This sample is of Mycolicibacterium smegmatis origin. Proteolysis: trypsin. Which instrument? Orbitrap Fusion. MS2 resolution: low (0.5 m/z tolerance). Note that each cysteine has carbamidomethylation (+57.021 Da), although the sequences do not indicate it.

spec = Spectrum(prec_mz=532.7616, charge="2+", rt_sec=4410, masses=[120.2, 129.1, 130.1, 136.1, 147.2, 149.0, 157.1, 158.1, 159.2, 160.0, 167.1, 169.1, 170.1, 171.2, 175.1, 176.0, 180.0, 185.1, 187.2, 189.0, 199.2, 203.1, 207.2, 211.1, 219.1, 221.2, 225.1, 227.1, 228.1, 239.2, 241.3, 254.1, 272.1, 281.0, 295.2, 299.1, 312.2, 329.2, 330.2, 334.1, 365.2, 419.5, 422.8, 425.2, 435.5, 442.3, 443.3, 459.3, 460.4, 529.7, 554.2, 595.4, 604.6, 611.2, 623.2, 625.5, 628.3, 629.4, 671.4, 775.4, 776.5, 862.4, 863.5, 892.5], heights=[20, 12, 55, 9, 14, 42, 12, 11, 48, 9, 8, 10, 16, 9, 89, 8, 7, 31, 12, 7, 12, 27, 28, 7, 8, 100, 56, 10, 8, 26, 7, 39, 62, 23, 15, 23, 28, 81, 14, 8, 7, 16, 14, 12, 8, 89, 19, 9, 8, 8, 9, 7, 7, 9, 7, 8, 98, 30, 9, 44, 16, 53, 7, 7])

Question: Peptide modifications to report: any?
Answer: The answer is no.

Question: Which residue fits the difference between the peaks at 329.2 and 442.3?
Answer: Peak-to-peak difference 113.1; matches leucine or isoleucine (L/I), residue mass 113.1.

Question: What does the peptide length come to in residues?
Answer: Number of residues: 9.

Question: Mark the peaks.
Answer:
329.2	y(3)+
442.3	y(4)+
628.3	y(5)+
775.4	y(6)+
862.4	y(7)+
203.1	b(2)+
623.2	b(5)+
157.1	y(1)-H2O+
254.1	y(2)-H2O+
425.2	y(4)-NH3+
185.1	b(2)-H2O+
595.4	a(5)+
175.1	y(1)+ or a(2)+
272.1	y(2)+ or b(3)-H2O+
159.2	immonium W
443.3	y(4)+ M+1
629.4	y(5)+ M+1
776.5	y(6)+ M+1
863.5	y(7)+ M+1

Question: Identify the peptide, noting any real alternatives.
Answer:
#1 DSSFWIGPR 99%

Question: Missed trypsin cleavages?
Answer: None.

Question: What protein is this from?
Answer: Arginine deiminase (arcA, I7GE59), residues 163 to 171.